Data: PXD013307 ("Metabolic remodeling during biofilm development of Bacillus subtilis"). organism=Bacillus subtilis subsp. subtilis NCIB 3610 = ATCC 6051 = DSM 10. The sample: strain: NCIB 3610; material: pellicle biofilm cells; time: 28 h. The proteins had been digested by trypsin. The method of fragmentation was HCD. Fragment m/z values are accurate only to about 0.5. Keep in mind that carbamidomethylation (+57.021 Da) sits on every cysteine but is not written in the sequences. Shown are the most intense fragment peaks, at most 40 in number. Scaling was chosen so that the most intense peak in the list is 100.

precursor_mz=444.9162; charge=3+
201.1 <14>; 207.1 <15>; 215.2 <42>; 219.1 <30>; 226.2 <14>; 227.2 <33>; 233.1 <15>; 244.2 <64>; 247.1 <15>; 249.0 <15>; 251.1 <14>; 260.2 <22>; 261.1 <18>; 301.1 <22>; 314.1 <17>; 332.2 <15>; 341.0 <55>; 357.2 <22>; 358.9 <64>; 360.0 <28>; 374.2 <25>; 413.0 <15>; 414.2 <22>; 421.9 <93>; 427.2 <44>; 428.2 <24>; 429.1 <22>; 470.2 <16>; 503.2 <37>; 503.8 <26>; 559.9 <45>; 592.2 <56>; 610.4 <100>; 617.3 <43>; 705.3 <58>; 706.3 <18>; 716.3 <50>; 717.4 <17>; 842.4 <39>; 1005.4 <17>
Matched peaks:
y2	260.2
y3	374.2
y5	592.2
y6	705.3
y7	842.4
y7 2+	421.9
y8	1005.4
y8 2+	503.2
y9 2+	559.9
y10 2+	610.4
b2	215.2
y3-NH3	357.2
y6 iso1	706.3
Likeliest peptide: ITLYHLSMNLK, confident, 99%
Elemental formula: C61H101N15O16S | Theoretical neutral mass: 1331.7271 Da | Matched intensity: 44% | From protein: o-succinylbenzoate synthase (menC, O34514) | Residues: 7-17 | Observed mass: 1331.727 Da